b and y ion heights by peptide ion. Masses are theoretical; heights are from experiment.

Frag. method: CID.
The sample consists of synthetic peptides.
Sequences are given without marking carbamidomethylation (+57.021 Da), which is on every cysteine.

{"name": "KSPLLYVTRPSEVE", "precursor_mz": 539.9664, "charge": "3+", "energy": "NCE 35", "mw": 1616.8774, "peaks": [[216.134, 1, "b2"], [247.129, 7, "y2"], [270.181, 1, "b5++"], [313.187, 1, "b3"], [351.713, 2, "b6++"], [376.171, 1, "y3"], [401.247, 6, "b7++"], [409.206, 2, "y7++"], [426.271, 1, "b4"], [451.771, 4, "b8++"], [458.740, 3, "y8++"], [463.203, 1, "y4"], [529.821, 28, "b9++"], [540.272, 1, "y9++"], [560.256, 19, "y5"], [578.348, 1, "b10++"], [596.814, 1, "y10++"], [621.864, 1, "b11++"], [686.385, 65, "b12++"], [701.882, 1, "y12++"], [702.419, 5, "b6"], [716.357, 2, "y6"], [735.919, 100, "b13++"], [745.398, 1, "y13++"], [801.487, 1, "b7"], [817.405, 6, "y7"], [902.535, 1, "b8"], [916.473, 1, "y8"], [1058.636, 1, "b9"], [1079.537, 1, "y9"]]}

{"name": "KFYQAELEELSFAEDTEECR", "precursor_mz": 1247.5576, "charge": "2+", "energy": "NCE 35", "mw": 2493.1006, "peaks": [[439.234, 3, "b3"], [464.192, 8, "y3"], [567.293, 2, "b4"], [593.235, 6, "y4"], [622.248, 3, "y10++"], [626.316, 1, "b10++"], [638.330, 6, "b5"], [678.790, 1, "y11++"], [694.282, 70, "y5"], [743.312, 1, "y12++"], [743.367, 1, "b12++"], [767.372, 10, "b6"], [809.309, 40, "y6"], [843.406, 1, "b14++"], [864.375, 2, "y14++"], [880.456, 18, "b7"], [928.896, 1, "y15++"], [938.352, 36, "y7"], [951.444, 1, "b16++"], [964.415, 2, "y16++"], [1009.389, 100, "y8"], [1009.499, 100, "b8"], [1028.444, 3, "y17++"], [1080.486, 2, "b18++"], [1109.976, 5, "y18++"], [1138.542, 30, "b9"], [1156.458, 53, "y9"], [1160.502, 3, "b19++"], [1183.510, 27, "y19++"], [1243.490, 1, "y10"], [1251.626, 6, "b10"], [1338.658, 26, "b11"], [1356.574, 58, "y11"], [1485.616, 76, "y12"], [1485.726, 76, "b12"], [1556.763, 15, "b13"], [1614.659, 52, "y13"], [1685.806, 17, "b14"], [1727.743, 45, "y14"], [1800.833, 26, "b15"], [1856.786, 22, "y15"], [1901.880, 4, "b16"], [1927.823, 19, "y16"]]}

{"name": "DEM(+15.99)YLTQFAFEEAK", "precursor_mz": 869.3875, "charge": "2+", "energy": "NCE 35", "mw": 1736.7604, "peaks": [[347.193, 6, "y3"], [392.112, 16, "b3"], [476.235, 15, "y4"], [485.237, 1, "y8++"], [555.176, 14, "b4"], [592.303, 1, "y10++"], [623.304, 38, "y5"], [668.260, 41, "b5"], [673.835, 1, "y11++"], [694.341, 32, "y6"], [747.353, 32, "y12++"], [769.307, 22, "b6"], [811.874, 4, "y13++"], [841.409, 59, "y7"], [897.366, 10, "b7"], [969.468, 37, "y8"], [1044.434, 19, "b8"], [1070.515, 100, "y9"], [1115.471, 23, "b9"], [1183.599, 29, "y10"], [1262.540, 21, "b10"], [1346.663, 19, "y11"], [1391.582, 11, "b11"], [1493.698, 1, "y12"], [1520.625, 7, "b12"], [1591.662, 8, "b13"]]}

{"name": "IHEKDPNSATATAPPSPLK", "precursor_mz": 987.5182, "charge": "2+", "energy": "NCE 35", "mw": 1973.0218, "peaks": [[357.250, 6, "y3"], [380.193, 16, "b3"], [444.282, 6, "y4"], [508.288, 9, "b4"], [527.301, 1, "y11++"], [541.334, 5, "y5"], [623.315, 30, "b5"], [633.310, 1, "b12++"], [638.387, 78, "y6"], [676.364, 1, "y14++"], [709.424, 15, "y7"], [720.367, 3, "b6"], [733.878, 2, "y15++"], [765.881, 1, "b15++"], [797.925, 2, "y16++"], [809.397, 2, "b16++"], [810.472, 8, "y8"], [834.410, 3, "b7"], [862.447, 27, "y17++"], [881.509, 14, "y9"], [914.465, 11, "b18++"], [921.442, 3, "b8"], [930.976, 10, "y18++"], [982.557, 1, "y10"], [1053.594, 3, "y11"], [1093.527, 5, "b10"], [1140.626, 4, "y12"], [1164.564, 5, "b11"], [1254.669, 5, "y13"], [1265.612, 10, "b12"], [1336.649, 52, "b13"], [1351.722, 100, "y14"], [1433.702, 1, "b14"], [1466.749, 26, "y15"], [1530.755, 1, "b15"], [1594.844, 7, "y16"], [1617.787, 3, "b16"], [1723.886, 4, "y17"], [1827.924, 1, "b18"]]}

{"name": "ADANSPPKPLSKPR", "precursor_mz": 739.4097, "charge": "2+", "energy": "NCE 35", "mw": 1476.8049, "peaks": [[258.108, 1, "b3"], [272.172, 3, "y2"], [372.151, 1, "b4"], [391.196, 1, "b8++"], [400.267, 2, "y3"], [413.269, 2, "y7++"], [459.183, 3, "b5"], [461.795, 2, "y8++"], [487.299, 4, "y4"], [496.264, 1, "b10++"], [510.322, 50, "y9++"], [553.838, 9, "y10++"], [556.236, 1, "b6"], [600.383, 1, "y5"], [610.859, 5, "y11++"], [646.378, 100, "y12++"], [653.289, 1, "b7"], [697.436, 38, "y6"], [703.891, 3, "y13++"], [781.384, 1, "b8"], [825.531, 2, "y7"], [878.437, 1, "b9"], [922.583, 15, "y8"], [991.521, 1, "b10"], [1019.636, 39, "y9"], [1078.553, 1, "b11"], [1106.668, 6, "y10"], [1206.648, 6, "b12"], [1220.711, 1, "y11"], [1291.748, 1, "y12"], [1303.700, 1, "b13"]]}

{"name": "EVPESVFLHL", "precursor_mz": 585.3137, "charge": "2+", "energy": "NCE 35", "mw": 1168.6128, "peaks": [[229.118, 3, "b2"], [269.161, 2, "y2"], [326.171, 1, "b3"], [358.211, 1, "y6++"], [382.245, 1, "y3"], [455.214, 1, "b4"], [471.258, 100, "y8++"], [519.766, 2, "b9++"], [520.792, 1, "y9++"], [529.313, 13, "y4"], [542.246, 1, "b5"], [628.382, 1, "y5"], [641.314, 1, "b6"], [715.414, 2, "y6"], [788.383, 1, "b7"], [844.456, 1, "y7"], [901.467, 1, "b8"], [941.509, 13, "y8"], [1038.526, 1, "b9"], [1040.578, 1, "y9"]]}

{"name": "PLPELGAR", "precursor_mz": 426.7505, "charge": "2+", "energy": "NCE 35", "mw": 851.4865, "peaks": [[175.119, 1, "y1"], [211.144, 28, "b2"], [246.156, 1, "y2"], [303.178, 2, "y3"], [308.197, 1, "b3"], [321.682, 28, "y6++"], [378.224, 2, "y7++"], [416.262, 2, "y4"], [437.239, 1, "b4"], [545.304, 1, "y5"], [550.324, 1, "b5"], [607.345, 1, "b6"], [642.357, 100, "y6"], [678.382, 1, "b7"], [755.441, 1, "y7"]]}

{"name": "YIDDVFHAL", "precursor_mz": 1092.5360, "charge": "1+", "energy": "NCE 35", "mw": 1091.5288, "peaks": [[340.198, 4, "y3"], [392.182, 1, "b3"], [487.266, 6, "y4"], [507.209, 1, "b4"], [586.335, 3, "y5"], [606.277, 1, "b5"], [701.362, 6, "y6"], [753.345, 2, "b6"], [816.389, 3, "y7"], [890.404, 50, "b7"], [929.473, 1, "y8"], [961.441, 100, "b8"]]}

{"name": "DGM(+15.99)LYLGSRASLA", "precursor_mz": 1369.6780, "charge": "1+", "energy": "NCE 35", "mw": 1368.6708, "peaks": [[517.309, 1, "y5"], [596.238, 1, "b5"], [604.341, 1, "y6"], [661.363, 2, "y7"], [709.323, 1, "b6"], [766.344, 1, "b7"], [774.447, 2, "y8"], [853.376, 1, "b8"], [937.510, 3, "y9"], [1009.477, 3, "b9"], [1050.594, 4, "y10"], [1080.514, 2, "b10"], [1167.546, 1, "b11"], [1197.630, 1, "y11"], [1254.651, 100, "y12"], [1280.630, 8, "b12"]]}

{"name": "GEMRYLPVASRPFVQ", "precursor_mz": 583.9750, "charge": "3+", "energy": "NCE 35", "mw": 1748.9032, "peaks": [[187.071, 1, "b2"], [246.145, 2, "y2"], [318.112, 1, "b3"], [319.142, 1, "b5++"], [367.203, 1, "y6++"], [375.684, 4, "b6++"], [402.722, 4, "y7++"], [424.210, 8, "b7++"], [452.256, 3, "y8++"], [473.744, 15, "b8++"], [474.213, 8, "b4"], [490.266, 11, "y4"], [500.782, 24, "y9++"], [509.263, 11, "b9++"], [552.779, 6, "b10++"], [557.324, 9, "y10++"], [630.830, 33, "b11++"], [637.276, 1, "b5"], [646.367, 4, "y5"], [679.356, 1, "b12++"], [733.399, 10, "y6"], [750.360, 12, "b6"], [752.890, 9, "b13++"], [782.427, 1, "y13++"], [802.424, 100, "b14++"], [804.436, 14, "y7"], [847.413, 1, "b7"], [903.505, 1, "y8"], [946.482, 3, "b8"], [1000.557, 3, "y9"], [1017.519, 1, "b9"], [1104.551, 1, "b10"]]}

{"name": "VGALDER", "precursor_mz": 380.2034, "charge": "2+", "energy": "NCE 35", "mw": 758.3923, "peaks": [[157.097, 52, "b2"], [175.119, 8, "y1"], [228.134, 37, "b3"], [266.640, 6, "y4++"], [302.158, 16, "y5++"], [304.162, 17, "y2"], [330.669, 5, "y6++"], [341.218, 27, "b4"], [419.188, 80, "y3"], [456.245, 13, "b5"], [532.273, 73, "y4"], [585.288, 4, "b6"], [603.310, 100, "y5"], [660.331, 91, "y6"]]}

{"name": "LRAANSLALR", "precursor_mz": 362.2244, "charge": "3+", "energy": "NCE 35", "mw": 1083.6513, "peaks": [[144.605, 1, "y2++"], [171.118, 1, "b3++"], [175.119, 55, "y1"], [180.124, 4, "y3++"], [206.637, 1, "b4++"], [236.666, 13, "y4++"], [263.658, 8, "b5++"], [270.192, 1, "b2"], [280.182, 9, "y5++"], [288.203, 33, "y2"], [307.174, 15, "b6++"], [337.203, 1, "y6++"], [341.230, 100, "b3"], [359.240, 31, "y3"], [372.722, 1, "y7++"], [399.235, 12, "b8++"], [408.240, 1, "y8++"], [412.267, 3, "b4"], [455.777, 2, "b9++"], [472.324, 17, "y4"], [486.291, 1, "y9++"], [526.310, 12, "b5"], [559.356, 5, "y5"], [613.342, 23, "b6"], [673.399, 1, "y6"], [726.426, 1, "b7"], [797.463, 1, "b8"]]}

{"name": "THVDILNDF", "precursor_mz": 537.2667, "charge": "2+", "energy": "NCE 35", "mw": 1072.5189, "peaks": [[166.086, 25, "y1"], [227.108, 1, "b4++"], [239.114, 3, "b2"], [281.113, 54, "y2"], [338.182, 5, "b3"], [340.192, 3, "b6++"], [395.156, 44, "y3"], [397.214, 7, "b7++"], [453.209, 8, "b4"], [454.727, 85, "b8++"], [486.743, 1, "y8++"], [508.240, 41, "y4"], [566.293, 69, "b5"], [621.324, 4, "y5"], [679.377, 90, "b6"], [736.351, 2, "y6"], [793.420, 77, "b7"], [835.420, 3, "y7"], [908.447, 100, "b8"]]}